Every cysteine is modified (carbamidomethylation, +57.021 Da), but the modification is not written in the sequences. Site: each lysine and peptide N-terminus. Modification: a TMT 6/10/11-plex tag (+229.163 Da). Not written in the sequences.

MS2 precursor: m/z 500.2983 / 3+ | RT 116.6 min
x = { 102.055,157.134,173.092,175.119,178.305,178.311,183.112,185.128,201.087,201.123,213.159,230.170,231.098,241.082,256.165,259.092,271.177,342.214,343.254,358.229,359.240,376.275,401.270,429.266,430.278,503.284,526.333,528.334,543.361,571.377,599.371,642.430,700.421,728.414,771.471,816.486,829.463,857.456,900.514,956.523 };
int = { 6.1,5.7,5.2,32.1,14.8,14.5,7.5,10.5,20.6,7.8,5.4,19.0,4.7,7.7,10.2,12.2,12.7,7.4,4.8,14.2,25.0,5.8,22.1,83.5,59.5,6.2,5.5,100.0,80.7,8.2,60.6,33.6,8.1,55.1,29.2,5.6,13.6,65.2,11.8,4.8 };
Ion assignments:
  175.119 y1 +R
  359.240 y3 +AI
  430.278 y4 +A
  543.361 y5 +L
  642.430 y6 +V
  771.471 y7 +E
  900.514 y8 +E
  358.229 b2 +AG
  429.266 b3 +A
  528.334 b4 +V
  599.371 b5 +A
  728.414 b6 +E
  857.456 b7 +E
  956.523 b8 +V
  271.177 y2-NH3
  342.214 y3-NH3
  526.333 y5-NH3
  401.270 a3
  571.377 a5
  700.421 a6
  829.463 a7
  157.134 int LA-CO
  173.092 int AE-CO
  185.128 int LA
  201.087 int AE
  213.159 int VL
  231.098 int EE-CO
  241.082 int EE-H2O
  256.165 int LAA
  259.092 int EE
  102.055 immonium E
  230.170 tag ion
Proposed peptides:
  AGAVAEEVLAAIR (confidence 0.99)
Elemental formula: C63[13C]4H116N17[15N]O20; Theoretical neutral mass: 1497.8718 Da; Mass error: +0.9 ppm; Backbone bonds with an ion: 10 of 12

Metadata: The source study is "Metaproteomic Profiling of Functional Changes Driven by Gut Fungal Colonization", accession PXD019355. The sample was obtained from Mus musculus. Sample conditions: material: jejunal tissue. Proteins were subjected to digestion with trypsin. Run on Orbitrap Fusion Lumos, fragmented with HCD.